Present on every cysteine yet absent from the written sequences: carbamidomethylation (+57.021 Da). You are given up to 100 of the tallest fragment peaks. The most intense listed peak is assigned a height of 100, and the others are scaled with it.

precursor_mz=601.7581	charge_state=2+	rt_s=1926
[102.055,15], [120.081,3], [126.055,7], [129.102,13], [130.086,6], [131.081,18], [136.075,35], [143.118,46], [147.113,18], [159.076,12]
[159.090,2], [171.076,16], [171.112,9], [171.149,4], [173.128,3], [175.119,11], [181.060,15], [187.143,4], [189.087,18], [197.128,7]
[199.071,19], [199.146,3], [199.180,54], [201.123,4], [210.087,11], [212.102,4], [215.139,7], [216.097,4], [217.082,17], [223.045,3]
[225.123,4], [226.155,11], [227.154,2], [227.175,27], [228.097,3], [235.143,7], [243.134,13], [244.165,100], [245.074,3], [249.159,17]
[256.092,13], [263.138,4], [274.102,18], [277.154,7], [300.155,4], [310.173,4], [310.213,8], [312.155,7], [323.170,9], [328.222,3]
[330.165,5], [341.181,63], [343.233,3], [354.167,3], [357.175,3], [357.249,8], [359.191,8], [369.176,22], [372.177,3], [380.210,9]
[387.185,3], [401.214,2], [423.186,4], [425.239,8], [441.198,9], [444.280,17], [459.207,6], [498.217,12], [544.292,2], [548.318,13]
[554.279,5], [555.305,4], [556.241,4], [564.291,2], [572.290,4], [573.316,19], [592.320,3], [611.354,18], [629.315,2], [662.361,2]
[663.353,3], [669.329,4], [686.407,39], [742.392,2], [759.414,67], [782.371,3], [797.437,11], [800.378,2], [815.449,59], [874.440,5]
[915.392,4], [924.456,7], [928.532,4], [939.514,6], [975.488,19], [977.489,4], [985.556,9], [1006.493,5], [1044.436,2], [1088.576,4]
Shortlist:
#1 SAEDMIDMYK	probable
Molecular formula: C50H79N11O19S2 | Monoisotopic mass: 1201.4995 Da | Share of listed intensity explained: 11% | Bonds covered: 6 of 9 | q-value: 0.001 | Precursor neutral mass: 1201.502 Da | Stretches of unproven order: S1-A2, D4-M5, D7-M8
Fragment matches: imm E 102.055; y1-H2O 129.102; y1-NH3 130.086; a2 131.081; imm Y 136.075; y1 147.113; b2 159.076; y2 310.173; y4 556.241; y5 669.329; y7 915.392; y8 1044.436
Likely also present: ESGIELESLPK [z=2] - b2 217.082; y2 244.165; b3 274.102; y3 357.249; b4 387.185; y4 444.280; b6 629.315; y6 686.407; y7 815.449; y8 928.532; y9 985.556

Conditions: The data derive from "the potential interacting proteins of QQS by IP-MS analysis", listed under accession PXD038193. Origin (species): Arabidopsis thaliana. The sample: material: anthers; time: flower stage 12-15; genotype: QQS overexpression (35S:QQS-Flag); extract: anti-FLAG immunoprecipitation. The proteins were cleaved with trypsin. Instrument = LTQ; fragmentation = HCD.